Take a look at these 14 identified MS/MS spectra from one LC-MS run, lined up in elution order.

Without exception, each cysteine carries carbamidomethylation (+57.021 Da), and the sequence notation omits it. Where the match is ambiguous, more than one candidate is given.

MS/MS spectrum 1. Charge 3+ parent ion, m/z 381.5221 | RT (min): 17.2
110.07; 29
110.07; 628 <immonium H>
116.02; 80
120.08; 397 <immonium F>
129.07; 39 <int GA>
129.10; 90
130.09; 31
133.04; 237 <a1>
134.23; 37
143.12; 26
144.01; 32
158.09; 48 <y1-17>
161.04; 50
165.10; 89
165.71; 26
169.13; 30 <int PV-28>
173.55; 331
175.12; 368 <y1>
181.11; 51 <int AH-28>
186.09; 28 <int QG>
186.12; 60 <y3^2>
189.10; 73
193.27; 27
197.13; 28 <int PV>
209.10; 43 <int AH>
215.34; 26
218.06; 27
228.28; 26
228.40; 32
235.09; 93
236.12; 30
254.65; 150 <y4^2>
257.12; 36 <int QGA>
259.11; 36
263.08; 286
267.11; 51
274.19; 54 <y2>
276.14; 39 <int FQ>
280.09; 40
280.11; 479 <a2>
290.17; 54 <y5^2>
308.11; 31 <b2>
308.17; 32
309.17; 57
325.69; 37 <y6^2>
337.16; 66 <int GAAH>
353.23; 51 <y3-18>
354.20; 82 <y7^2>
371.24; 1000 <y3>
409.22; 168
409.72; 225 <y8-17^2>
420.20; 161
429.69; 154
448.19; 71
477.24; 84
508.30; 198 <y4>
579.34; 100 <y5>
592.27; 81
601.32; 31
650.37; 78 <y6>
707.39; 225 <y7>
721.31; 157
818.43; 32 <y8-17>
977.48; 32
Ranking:
  CFQGAAHPVR | firm
PTMs: only the fixed ones | Explained intensity: 65% | Residues whose order the peaks leave open: C1-F2

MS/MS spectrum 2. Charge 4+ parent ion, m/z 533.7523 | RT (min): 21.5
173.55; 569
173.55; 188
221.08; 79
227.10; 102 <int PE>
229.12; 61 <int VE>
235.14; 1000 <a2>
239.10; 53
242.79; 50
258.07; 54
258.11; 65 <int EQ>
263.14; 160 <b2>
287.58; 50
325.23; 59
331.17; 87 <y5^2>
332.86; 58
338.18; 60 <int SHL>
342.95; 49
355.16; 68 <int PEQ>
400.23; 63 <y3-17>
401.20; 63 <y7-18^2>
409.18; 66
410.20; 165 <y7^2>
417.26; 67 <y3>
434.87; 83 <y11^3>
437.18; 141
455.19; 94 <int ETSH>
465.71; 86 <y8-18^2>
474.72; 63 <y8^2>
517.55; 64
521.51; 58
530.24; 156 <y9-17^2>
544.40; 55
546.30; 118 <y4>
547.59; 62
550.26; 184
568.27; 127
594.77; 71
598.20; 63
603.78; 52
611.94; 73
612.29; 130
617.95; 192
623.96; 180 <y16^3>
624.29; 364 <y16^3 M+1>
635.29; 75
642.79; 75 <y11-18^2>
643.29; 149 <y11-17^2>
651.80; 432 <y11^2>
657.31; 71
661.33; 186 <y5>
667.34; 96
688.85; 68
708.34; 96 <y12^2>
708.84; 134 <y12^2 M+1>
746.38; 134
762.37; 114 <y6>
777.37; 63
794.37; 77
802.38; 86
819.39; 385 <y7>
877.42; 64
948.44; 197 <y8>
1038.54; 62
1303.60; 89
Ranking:
  YVETSHLPEQEGTDENRK | firm
PTMs: none | Explained intensity: 59% | Source protein: Immunoglobulin superfamily member 6 (Igsf6, P0C6B7) | Organism: Mus musculus | Residues whose order the peaks leave open: Y1-V2, E3-H6, P8-Q10, N16-K18

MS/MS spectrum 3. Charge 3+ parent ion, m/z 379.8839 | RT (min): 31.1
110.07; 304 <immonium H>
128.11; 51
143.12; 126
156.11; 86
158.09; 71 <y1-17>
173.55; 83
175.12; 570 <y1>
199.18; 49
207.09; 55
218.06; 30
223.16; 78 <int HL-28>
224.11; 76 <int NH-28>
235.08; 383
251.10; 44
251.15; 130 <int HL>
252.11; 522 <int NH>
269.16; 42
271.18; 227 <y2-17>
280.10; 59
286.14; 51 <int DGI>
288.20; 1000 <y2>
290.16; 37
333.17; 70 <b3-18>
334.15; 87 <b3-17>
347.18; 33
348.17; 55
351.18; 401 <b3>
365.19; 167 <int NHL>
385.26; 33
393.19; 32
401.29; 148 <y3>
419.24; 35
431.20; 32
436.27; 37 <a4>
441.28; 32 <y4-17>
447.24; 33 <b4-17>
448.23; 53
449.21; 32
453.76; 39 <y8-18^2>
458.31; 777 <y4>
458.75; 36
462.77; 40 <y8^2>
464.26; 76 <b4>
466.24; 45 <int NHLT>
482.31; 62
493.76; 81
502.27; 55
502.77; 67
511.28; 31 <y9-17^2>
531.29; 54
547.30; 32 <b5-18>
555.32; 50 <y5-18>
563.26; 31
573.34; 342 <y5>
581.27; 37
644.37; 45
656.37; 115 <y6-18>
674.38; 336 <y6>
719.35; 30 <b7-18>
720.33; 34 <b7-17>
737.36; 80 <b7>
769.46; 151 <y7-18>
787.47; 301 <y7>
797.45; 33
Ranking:
  VNHLTDGIIR | firm
PTMs: none | Explained intensity: 78% | Source protein: Cis-aconitate decarboxylase (Acod1, P54987) | Organism: Mus musculus | Residues whose order the peaks leave open: V1-N2

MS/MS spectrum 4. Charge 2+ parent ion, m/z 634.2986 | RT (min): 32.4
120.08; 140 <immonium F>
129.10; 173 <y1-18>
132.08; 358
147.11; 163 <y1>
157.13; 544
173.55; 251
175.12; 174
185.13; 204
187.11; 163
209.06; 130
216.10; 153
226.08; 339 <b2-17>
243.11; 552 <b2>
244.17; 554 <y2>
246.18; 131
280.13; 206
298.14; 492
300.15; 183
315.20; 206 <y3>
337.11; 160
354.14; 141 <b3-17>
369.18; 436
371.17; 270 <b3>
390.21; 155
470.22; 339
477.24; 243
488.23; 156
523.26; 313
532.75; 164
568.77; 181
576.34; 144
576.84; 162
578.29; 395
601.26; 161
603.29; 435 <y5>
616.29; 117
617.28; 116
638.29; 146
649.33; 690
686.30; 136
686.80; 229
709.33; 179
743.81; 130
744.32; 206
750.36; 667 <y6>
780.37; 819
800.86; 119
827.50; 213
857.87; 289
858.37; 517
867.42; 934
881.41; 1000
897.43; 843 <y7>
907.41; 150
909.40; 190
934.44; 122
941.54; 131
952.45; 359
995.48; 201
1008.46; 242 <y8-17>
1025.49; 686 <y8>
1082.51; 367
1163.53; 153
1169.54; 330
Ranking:
  NQQFFCQAPK | firm
PTMs: only the fixed ones | Explained intensity: 28% | Source protein: Signal transducer and activator of transcription 2 (Stat2, Q9WVL2) | Organism: Mus musculus | Residues whose order the peaks leave open: N1-Q2, C6-Q7

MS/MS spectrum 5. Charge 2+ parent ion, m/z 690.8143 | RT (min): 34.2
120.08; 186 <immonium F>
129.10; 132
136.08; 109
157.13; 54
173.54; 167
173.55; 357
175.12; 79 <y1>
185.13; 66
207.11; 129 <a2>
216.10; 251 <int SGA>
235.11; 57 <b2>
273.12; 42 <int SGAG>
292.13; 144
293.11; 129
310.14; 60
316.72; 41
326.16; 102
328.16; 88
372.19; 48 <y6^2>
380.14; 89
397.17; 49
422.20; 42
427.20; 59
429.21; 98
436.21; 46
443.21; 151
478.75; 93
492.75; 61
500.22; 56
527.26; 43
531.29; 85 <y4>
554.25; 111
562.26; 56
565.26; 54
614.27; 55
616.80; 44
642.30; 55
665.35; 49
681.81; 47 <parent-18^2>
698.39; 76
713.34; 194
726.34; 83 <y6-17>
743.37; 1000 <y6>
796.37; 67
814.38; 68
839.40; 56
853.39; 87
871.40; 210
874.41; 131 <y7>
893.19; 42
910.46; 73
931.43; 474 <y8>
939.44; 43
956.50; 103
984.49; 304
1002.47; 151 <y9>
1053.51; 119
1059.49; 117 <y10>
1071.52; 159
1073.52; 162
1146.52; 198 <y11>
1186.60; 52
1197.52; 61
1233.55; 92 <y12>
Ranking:
  FSSGAGMPDVQER | firm
PTMs: none | Explained intensity: 41% | Source protein: Inhibitor of nuclear factor kappa-B kinase subunit epsilon (Ikbke, Q9R0T8) | Organism: Mus musculus | Residues whose order the peaks leave open: P8-D9, V10-E12

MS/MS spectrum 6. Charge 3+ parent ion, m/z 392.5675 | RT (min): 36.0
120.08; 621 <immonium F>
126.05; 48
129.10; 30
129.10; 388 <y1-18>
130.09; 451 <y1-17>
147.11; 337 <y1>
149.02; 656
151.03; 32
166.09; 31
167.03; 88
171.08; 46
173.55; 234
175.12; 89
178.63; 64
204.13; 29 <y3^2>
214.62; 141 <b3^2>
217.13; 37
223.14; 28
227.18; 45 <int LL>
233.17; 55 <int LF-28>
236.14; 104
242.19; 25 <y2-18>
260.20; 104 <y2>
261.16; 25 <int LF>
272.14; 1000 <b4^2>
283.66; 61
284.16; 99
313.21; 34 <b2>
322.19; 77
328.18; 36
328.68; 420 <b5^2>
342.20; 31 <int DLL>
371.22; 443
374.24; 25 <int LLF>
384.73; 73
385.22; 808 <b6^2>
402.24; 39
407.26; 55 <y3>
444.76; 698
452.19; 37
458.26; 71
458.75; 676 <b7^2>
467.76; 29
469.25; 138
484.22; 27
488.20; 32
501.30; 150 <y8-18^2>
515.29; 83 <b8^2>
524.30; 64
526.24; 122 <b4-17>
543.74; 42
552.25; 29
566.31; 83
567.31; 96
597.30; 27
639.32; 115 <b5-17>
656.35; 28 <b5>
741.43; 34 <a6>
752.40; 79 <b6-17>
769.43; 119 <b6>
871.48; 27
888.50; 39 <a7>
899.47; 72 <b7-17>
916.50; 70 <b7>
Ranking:
  RRDDLLFLK | firm
PTMs: none | Explained intensity: 62% | Source protein: E3 ubiquitin-protein ligase RNF213 (Rnf213, E9Q555) | Organism: Mus musculus | Residues whose order the peaks leave open: none

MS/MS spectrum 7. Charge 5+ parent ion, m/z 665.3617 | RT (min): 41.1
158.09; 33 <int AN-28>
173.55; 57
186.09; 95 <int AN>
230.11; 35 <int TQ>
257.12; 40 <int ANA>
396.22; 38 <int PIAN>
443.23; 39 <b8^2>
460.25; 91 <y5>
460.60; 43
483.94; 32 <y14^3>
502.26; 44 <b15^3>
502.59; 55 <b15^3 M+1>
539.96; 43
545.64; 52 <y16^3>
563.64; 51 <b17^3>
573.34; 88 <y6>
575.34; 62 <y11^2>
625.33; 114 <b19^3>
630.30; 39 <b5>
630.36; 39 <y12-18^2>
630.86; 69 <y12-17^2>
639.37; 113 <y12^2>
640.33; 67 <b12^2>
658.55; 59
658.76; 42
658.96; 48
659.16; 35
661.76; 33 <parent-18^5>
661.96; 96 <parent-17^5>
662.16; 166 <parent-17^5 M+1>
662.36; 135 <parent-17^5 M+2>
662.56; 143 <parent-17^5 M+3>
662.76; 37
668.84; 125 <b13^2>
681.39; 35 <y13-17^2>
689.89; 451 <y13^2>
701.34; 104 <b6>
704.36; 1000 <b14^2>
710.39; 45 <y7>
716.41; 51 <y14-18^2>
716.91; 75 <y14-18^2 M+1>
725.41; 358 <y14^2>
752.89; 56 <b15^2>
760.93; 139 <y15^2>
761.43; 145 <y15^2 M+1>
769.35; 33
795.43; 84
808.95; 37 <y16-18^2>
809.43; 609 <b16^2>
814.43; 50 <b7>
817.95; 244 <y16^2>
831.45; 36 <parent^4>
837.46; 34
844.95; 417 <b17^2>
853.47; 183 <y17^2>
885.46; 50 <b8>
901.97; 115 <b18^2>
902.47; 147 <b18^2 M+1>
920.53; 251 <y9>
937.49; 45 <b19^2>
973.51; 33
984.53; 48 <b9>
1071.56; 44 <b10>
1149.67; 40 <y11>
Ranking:
  CREALAIAVSHAGAPIANAATQTKPLHIGNAAK | firm
PTMs: only the fixed ones | Explained intensity: 92% | Source protein: Cis-aconitate decarboxylase (Acod1, P54987) | Organism: Mus musculus | Residues whose order the peaks leave open: C1-L5, H11-A12, T23-K24, P25-L26, G29-K33

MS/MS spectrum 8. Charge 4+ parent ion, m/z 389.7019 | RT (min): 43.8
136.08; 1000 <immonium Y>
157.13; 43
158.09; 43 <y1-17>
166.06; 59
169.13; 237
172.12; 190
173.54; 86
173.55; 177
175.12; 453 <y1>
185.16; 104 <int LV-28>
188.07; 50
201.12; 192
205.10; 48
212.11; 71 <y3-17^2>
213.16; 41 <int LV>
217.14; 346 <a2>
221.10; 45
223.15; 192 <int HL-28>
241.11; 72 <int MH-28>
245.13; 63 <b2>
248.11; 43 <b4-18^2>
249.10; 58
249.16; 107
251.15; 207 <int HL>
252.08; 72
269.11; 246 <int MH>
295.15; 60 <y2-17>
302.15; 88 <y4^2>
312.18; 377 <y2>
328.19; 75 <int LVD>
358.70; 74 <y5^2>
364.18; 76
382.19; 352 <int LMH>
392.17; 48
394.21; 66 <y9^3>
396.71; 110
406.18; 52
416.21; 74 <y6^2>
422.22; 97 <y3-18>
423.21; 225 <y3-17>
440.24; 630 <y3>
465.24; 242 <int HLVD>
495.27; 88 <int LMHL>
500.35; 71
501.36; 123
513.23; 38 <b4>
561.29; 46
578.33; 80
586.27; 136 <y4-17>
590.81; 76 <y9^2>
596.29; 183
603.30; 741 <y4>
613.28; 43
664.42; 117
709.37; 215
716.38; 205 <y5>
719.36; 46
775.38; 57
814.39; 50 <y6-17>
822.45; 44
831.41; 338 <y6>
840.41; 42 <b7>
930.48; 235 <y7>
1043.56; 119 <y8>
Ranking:
  MLMHLVDIYQHR | firm
PTMs: none | Explained intensity: 73% | Source protein: E3 ubiquitin-protein ligase RNF213 (Rnf213, E9Q555) | Organism: Mus musculus | Residues whose order the peaks leave open: M1-L2

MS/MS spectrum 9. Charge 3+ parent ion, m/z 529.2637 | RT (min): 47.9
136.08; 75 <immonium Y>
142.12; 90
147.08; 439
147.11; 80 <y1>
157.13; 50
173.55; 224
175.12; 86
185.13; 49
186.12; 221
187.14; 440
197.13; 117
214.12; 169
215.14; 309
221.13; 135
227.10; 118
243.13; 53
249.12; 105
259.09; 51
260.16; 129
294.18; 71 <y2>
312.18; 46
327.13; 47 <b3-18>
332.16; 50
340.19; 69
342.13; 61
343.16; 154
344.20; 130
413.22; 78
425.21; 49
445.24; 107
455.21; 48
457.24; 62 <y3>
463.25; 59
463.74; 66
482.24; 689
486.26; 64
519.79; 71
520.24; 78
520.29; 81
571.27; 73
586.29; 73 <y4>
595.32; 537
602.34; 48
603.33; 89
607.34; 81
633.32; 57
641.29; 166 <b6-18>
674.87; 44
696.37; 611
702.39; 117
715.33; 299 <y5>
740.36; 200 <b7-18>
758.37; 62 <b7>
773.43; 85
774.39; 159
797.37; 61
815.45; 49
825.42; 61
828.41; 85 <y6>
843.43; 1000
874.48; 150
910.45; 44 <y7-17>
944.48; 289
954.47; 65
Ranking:
  ESQAKDVIEEYFK | good
PTMs: none | Explained intensity: 13% | Source protein: Small ribosomal subunit protein eS12 (Rps12, P63323) | Organism: Mus musculus | Residues whose order the peaks leave open: E1-V7
Further peaks fit a co-eluting peptide: LTFTIGYSR [z=2] - 175.12: y1; 215.14: b2; 425.21: y3; 463.25: b4; 482.24: y4; 595.32: y5; 696.37: y6; 843.43: y7; 944.48: y8

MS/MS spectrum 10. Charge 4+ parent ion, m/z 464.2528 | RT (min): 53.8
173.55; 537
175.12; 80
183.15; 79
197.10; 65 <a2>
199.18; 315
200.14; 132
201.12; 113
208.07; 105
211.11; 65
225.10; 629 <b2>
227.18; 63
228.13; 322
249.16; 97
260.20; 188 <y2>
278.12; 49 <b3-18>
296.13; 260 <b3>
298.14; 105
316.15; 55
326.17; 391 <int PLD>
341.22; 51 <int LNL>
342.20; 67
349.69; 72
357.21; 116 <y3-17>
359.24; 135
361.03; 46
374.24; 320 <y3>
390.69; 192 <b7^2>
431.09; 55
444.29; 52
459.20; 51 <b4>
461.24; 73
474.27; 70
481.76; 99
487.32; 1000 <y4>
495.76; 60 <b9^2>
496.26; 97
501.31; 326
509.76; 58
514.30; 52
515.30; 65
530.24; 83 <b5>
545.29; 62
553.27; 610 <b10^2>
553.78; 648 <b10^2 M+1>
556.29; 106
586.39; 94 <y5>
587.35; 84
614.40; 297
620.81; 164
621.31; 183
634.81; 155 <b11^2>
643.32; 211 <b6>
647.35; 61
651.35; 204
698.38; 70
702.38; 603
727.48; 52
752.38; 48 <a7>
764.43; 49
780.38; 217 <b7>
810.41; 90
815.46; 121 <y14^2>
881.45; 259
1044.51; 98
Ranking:
  SHAYAIHPLDYVLNLK | firm
PTMs: none | Explained intensity: 49% | Source protein: 2'-5'-oligoadenylate synthase-like protein 1 (Oasl1, Q8VI94) | Organism: Mus musculus | Residues whose order the peaks leave open: S1-H2, P8-L9, L15-K16

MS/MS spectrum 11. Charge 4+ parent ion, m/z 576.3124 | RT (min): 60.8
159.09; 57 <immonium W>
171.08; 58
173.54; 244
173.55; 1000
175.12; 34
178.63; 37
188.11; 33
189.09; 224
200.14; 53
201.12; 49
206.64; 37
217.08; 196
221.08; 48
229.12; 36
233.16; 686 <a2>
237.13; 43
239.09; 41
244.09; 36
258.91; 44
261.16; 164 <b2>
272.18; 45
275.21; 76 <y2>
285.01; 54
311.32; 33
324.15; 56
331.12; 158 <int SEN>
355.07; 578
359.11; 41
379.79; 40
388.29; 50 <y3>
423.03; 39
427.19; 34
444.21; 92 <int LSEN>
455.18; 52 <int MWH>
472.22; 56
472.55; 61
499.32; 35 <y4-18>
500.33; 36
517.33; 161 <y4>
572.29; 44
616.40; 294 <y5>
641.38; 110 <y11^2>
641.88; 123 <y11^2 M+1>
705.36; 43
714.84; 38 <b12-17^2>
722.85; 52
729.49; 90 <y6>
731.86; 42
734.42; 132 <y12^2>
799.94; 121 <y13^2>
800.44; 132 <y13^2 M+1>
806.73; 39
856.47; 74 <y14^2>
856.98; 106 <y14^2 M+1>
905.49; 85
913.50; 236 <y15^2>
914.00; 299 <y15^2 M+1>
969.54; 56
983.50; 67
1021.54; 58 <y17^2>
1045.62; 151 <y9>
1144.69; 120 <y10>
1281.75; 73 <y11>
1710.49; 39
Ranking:
  FLSENLMWHVTSQIVELKK | firm
PTMs: none | Explained intensity: 50% | Source protein: Nck-associated protein 1-like (Nckap1l, Q8K1X4) | Organism: Mus musculus | Residues whose order the peaks leave open: F1-L2, S3-E4, T11-Q13

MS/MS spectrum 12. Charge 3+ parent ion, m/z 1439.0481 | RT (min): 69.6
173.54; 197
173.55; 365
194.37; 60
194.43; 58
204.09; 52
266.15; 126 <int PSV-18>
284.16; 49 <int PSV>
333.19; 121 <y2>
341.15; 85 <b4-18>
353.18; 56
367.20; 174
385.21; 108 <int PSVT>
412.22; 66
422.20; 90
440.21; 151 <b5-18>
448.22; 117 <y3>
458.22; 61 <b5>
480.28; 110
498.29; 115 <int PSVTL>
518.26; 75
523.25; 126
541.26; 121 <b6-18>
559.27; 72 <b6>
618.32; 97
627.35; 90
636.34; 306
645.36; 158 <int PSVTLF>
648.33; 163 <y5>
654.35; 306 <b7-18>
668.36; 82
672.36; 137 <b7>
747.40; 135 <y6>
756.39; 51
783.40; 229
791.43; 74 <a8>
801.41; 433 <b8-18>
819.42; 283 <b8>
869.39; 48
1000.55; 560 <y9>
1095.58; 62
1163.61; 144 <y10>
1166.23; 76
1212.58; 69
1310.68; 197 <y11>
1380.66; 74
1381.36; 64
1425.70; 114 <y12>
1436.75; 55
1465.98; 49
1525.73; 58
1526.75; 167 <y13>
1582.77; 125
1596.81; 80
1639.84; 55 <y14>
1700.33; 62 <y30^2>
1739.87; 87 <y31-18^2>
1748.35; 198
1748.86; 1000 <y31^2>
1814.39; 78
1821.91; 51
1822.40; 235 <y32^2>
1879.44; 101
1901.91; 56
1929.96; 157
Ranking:
  SSPSVTLFPPSSEELETNKATLVCTITDFYPGVVTVDWK | good
PTMs: only the fixed ones | Explained intensity: 60% | Residues whose order the peaks leave open: S1-V5, P10-T25, P31-V33, T35-V36, W38-K39

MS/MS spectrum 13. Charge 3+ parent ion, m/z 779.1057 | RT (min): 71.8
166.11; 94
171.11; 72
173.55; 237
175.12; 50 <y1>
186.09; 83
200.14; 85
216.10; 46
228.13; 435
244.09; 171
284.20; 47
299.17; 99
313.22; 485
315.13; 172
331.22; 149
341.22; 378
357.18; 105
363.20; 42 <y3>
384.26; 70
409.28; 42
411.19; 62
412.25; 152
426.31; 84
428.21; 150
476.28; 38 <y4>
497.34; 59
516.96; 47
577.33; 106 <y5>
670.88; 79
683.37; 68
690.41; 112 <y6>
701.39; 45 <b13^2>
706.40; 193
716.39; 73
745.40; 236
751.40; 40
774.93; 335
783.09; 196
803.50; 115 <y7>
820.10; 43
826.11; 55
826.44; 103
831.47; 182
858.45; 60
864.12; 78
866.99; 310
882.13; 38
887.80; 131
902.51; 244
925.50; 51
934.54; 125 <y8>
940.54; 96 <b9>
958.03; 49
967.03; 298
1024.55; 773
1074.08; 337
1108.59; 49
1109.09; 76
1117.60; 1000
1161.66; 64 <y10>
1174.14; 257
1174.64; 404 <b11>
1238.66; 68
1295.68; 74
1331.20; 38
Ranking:
  ATNKDLLLAYANLMLLTLSTR | good
PTMs: none | Explained intensity: 12% | Source protein: E3 SUMO-protein ligase RanBP2 (Ranbp2, Q9ERU9) | Organism: Mus musculus | Residues whose order the peaks leave open: A1-A9, Y10-A11, N12-L13, S19-T20

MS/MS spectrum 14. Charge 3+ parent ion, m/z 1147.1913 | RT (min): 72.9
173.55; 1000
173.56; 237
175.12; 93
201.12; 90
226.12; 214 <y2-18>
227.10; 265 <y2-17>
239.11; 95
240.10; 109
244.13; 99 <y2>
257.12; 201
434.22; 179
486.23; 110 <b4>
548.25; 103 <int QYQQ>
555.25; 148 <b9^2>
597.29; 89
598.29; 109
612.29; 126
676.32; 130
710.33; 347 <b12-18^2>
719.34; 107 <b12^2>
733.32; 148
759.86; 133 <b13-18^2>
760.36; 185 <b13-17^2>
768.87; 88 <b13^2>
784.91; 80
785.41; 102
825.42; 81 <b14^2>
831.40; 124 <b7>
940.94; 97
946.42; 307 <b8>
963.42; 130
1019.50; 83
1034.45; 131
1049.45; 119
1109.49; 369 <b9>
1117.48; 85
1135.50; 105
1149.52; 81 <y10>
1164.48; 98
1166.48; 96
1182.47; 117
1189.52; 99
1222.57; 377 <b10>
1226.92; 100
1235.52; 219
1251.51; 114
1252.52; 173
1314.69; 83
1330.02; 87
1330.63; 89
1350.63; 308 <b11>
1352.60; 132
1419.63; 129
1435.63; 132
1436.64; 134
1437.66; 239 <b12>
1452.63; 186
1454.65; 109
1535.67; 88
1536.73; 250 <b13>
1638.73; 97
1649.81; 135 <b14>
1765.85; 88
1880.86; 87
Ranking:
  AEERPTFDYLQSVLDDFYTATEGQYQQQP | good
PTMs: none | Explained intensity: 40% | Source protein: Tyrosine-protein kinase Lyn (Lyn, P25911) | Organism: Mus musculus | Residues whose order the peaks leave open: A1-R4, P5-F7, D15-T19, A20-Q27, Q28-P29

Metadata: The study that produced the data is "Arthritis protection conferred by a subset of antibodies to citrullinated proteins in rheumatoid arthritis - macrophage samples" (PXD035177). The specimen is from Mus musculus. LPS-stimulated macrophage membrane/cytosolic protein extract immunoprecipitated with biotinylated antibodies on streptavidin beads; DTT/iodoacetamide, trypsin digestion, C18 desalting; nanoLC C18 50 cm, 80 min gradient, Orbitrap Fusion Lumos. Sample details: material: macrophage protein extract; treatment: LPS stimulation overnight; dose: 500 ng/ml LPS; extract: immunoprecipitation with biotinylated monoclonal antibody. The digest was prepared with trypsin. The instrument in this experiment was Orbitrap Fusion Lumos; ions were fragmented by HCD.